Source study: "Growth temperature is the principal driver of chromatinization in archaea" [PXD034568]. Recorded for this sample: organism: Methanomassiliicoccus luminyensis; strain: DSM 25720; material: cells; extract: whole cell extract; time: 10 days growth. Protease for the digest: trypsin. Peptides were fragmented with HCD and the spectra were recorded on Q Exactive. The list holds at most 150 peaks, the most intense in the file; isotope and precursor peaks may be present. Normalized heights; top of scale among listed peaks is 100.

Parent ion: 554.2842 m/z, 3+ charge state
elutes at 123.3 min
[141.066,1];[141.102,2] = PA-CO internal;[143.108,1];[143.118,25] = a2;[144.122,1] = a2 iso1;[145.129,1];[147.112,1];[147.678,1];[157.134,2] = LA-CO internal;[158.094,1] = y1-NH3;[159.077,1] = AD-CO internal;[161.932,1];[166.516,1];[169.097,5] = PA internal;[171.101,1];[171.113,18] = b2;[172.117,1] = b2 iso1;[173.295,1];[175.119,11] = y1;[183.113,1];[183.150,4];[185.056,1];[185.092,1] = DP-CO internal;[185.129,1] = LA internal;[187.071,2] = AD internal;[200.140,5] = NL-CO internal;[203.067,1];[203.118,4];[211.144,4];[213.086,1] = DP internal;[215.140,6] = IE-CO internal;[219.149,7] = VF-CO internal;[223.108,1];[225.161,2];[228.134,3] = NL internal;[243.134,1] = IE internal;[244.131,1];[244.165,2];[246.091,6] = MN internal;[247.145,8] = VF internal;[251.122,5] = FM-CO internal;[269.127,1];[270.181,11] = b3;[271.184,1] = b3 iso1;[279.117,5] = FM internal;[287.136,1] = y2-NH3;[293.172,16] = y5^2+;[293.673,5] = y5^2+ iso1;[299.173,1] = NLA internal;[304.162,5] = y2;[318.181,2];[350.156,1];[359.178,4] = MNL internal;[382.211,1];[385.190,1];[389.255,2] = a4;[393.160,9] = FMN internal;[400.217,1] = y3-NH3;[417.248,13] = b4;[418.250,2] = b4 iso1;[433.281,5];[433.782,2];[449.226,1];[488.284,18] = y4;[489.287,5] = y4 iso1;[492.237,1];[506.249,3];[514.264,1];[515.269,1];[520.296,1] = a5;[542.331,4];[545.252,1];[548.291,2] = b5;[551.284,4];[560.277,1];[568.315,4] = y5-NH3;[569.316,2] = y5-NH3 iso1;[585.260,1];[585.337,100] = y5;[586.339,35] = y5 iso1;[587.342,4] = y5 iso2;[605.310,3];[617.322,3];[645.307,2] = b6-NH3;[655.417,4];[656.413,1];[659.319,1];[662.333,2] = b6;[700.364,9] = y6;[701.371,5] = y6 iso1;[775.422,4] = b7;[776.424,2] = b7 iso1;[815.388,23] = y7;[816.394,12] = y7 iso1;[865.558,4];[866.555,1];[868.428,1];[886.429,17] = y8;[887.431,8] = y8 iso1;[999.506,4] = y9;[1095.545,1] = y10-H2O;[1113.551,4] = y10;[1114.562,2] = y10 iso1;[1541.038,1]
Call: AVVFMNLADDPAIER - confident, 99%
PTMs: none
Chemical formula: C73H117N19O23S
Theoretical neutral mass: 1659.8290 Da
Precursor mass error: +1.0 ppm
Explained intensity: 85%
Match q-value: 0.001
Neutral mass: 1659.831 Da
Residues the ladder does not order: A1-V2, A12-I13